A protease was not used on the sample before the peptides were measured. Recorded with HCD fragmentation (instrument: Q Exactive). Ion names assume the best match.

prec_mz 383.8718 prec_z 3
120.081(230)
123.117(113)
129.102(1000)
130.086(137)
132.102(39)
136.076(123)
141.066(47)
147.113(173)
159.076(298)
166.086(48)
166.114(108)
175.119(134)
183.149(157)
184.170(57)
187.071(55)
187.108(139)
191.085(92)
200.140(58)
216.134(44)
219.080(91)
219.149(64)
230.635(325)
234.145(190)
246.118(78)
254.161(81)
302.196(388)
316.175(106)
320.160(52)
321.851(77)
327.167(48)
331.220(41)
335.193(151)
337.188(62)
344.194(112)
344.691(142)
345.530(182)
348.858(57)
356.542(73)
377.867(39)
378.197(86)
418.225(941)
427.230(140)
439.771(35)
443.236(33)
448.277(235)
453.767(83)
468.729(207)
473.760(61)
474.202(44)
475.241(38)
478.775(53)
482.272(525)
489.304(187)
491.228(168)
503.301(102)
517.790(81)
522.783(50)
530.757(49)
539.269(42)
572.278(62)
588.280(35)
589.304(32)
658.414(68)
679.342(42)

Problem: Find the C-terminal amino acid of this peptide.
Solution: Arginine, i.e. R.

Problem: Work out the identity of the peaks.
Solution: 120.081: immonium F, 159.076: a2, 166.114: y2^2+, 175.119: y1, 187.071: b2, 230.635: y3^2+, 321.851: y7^3+, 331.220: y2, 344.691: y5^2+, 345.530: y8^3+, 377.867: precursor-18^3+, 378.197: precursor-17^3+, 418.225: y6^2+, 443.236: y3-17, 473.760: y7-17^2+, 482.272: y7^2+, 517.790: y8^2+, 572.278: y4-17, 589.304: y4

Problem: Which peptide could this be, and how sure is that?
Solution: {"DAKFVEERR": 0.99}